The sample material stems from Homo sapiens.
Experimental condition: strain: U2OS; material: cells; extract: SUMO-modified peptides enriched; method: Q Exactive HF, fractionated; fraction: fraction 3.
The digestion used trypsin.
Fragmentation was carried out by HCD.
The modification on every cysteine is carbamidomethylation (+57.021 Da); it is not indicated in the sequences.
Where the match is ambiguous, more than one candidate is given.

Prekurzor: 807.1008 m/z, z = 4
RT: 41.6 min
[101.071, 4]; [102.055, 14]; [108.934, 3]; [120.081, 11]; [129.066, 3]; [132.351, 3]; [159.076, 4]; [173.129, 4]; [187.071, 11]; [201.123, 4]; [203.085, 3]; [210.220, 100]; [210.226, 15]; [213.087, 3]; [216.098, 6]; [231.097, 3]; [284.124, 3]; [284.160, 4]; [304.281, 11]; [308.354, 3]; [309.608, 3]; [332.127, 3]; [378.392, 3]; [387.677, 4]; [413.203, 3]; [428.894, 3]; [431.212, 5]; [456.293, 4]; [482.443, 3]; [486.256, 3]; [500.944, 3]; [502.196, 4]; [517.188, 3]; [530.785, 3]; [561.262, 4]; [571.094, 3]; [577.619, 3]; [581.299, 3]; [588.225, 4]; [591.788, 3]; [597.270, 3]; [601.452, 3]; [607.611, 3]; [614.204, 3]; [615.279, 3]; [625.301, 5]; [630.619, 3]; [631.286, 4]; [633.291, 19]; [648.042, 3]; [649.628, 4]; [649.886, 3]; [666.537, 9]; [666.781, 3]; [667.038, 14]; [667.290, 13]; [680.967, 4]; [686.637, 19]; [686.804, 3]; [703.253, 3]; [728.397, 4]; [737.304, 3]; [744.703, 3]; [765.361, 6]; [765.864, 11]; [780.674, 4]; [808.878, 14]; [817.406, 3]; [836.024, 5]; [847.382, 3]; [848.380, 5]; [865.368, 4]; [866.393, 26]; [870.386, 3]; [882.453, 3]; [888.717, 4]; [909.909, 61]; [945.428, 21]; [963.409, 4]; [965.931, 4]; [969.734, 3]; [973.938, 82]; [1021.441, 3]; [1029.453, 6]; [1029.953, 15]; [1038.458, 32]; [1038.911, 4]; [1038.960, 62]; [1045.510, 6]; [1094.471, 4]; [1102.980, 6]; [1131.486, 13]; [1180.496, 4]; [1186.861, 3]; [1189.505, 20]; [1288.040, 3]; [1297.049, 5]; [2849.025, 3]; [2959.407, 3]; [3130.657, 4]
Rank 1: LSTEMASQDGEEGASDSAEFHYTRPMYSK with an M+1 precursor [90%]
Elemental formula: C135H202N36O52S2
Monoisotopic mass: 3223.3710 Da
Matched intensity: 58%
Protein's organism: Homo sapiens
Order taken from the database: L1-S2, T3-E4, M5-A6, S7-Q8, A18-F20, T23-R24, P25-K29
Matched peaks:
625.301: y5
882.453: y7
1045.510: y8
591.788: y9^2
765.361: y12^2
808.878: y13^2
866.393: y14^2
909.909: y15^2
945.428: y16^2
630.619: y16^3
973.938: y17^2
649.628: y17^3
1038.458: y18^2
1102.980: y19^2
1131.486: y20^2
201.123: b2
431.212: b4
633.291: b6
848.380: b8
963.409: b9
1029.453: y18-H2O^2
1029.953: y18-NH3^2
1094.471: y19-NH3^2
1180.496: y21-NH3^2
1288.040: y23-NH3^2
284.160: b3-H2O
413.203: b4-H2O
615.279: b6-H2O
173.129: a2
129.066: internal GA
159.076: internal AS
187.071: internal GE
203.085: internal MA
213.087: internal TE-H2O
216.098: internal SQ
231.097: internal TE
332.127: internal EMA
101.071: Q immonium
102.055: E immonium
120.081: F immonium
765.864: y12^2 isotope
1038.960: y18^2 isotope